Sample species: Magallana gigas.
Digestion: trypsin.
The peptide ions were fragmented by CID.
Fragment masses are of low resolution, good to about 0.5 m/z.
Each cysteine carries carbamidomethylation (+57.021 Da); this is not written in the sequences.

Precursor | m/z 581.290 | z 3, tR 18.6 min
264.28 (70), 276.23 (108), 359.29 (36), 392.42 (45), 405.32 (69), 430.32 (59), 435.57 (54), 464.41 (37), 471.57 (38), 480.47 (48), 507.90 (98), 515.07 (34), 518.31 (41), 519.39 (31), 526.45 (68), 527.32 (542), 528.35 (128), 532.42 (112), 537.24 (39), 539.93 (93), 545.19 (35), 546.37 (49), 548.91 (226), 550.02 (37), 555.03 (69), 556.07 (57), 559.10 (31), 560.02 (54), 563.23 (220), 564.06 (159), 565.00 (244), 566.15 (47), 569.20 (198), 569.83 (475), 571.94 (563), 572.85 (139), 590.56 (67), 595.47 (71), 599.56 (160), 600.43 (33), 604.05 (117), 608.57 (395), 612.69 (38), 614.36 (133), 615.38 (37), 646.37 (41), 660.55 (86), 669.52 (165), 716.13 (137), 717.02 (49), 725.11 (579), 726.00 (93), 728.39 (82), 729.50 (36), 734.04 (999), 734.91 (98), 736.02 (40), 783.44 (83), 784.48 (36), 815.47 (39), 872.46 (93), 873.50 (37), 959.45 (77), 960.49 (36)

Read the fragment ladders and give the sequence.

A neutral mass of 1740.848 Da follows from the precursor at m/z 581.290 with charge 3+.

From a start of water plus a proton (19.018), the y ions read from the C-terminal end:
y 359.29: +340.27 = a stretch of undetermined residues
y 430.32: +71.03 = A
y 527.32: +97.00 = P
y 614.36: +87.04 = S
y 728.39: +114.03 = N
y 815.47: +87.08 = S
y 872.46: +56.99 = G
y 959.45: +86.99 = S
Between the last y ion and the whole peptide (MH+): 782.41 = a stretch of undetermined residues

b series, N-terminal end first, starting from the mass of a proton (1.007):
b2 276.23: +275.22 = a gap that fits C(+57.02) + D, or F + K/Q, or K/Q + M(+15.99) (order open)
b3 405.32: +129.09 = E
b4 518.31: +112.99 = L/I
b5 646.37: +128.06 = K/Q
b6 783.44: +137.07 = H

Result: [gap 275.22]EL(K/Q)HSGSNSPA[gap 340.27], incomplete where a mass is shown. L is written for L/I.

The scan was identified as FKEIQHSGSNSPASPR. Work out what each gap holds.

275.22 = FK (calculated 275.163)
340.27 = SPR (calculated 340.186)
Peptide mass: 1740.854 Da (calculated).

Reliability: confident, 99%
Fragment ions: b2 = 276.23 | y3 = 359.29 | b3 = 405.32 | y4 = 430.32 | b8²⁺ = 464.41 | y10²⁺ = 480.47 | b9²⁺ = 507.90 | b4 = 518.31 | y5 = 527.32 | y5 iso1 = 528.35 | y15³⁺ = 532.42 | y11-H2O²⁺ = 539.93 | y11²⁺ = 548.91 | b10²⁺ = 565.00 | b11-H2O²⁺ = 599.56 | y12-H2O²⁺ = 604.05 | b11²⁺ = 608.57 | y6 = 614.36 | y6 iso1 = 615.38 | b5 = 646.37 | y13-H2O²⁺ = 660.55 | y13²⁺ = 669.52 | y14-H2O²⁺ = 725.11 | y7 = 728.39 | y7 iso1 = 729.50 | y14²⁺ = 734.04 | b6 = 783.44 | y8 = 815.47 | y9 = 872.46 | y9 iso1 = 873.50 | y10 = 959.45 | y10 iso1 = 960.49